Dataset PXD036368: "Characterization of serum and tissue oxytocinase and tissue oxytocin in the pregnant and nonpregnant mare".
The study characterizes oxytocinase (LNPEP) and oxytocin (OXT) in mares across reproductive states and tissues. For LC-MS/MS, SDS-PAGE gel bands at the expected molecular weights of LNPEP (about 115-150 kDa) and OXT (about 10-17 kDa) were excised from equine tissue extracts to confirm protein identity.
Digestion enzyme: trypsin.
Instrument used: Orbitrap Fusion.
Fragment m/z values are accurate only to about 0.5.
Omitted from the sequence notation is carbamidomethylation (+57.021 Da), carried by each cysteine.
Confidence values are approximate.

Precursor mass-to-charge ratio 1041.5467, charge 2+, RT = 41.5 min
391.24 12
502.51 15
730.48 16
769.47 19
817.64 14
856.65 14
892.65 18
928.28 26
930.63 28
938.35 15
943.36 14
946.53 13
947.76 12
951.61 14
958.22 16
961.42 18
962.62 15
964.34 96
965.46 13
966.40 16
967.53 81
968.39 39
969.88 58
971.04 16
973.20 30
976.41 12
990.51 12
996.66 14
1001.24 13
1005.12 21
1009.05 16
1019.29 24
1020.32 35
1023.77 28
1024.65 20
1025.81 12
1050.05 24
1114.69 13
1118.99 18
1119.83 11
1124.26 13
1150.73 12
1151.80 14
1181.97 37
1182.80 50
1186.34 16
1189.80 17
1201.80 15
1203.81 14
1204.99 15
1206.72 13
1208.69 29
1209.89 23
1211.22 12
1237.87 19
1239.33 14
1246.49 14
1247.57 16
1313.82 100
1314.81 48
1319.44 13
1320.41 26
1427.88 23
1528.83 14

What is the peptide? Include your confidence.
NLYYTNPGTQSIEVLTLR [very high, 99%]

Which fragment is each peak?
1313.82 → y(12)
1314.81 → y(12) isotope
930.63 → y(8)
928.28 → y(16)^2
1427.88 → y(13)
769.47 → b(6)
730.48 → y(6)
502.51 → y(4)
1528.83 → y(14)
391.24 → b(3)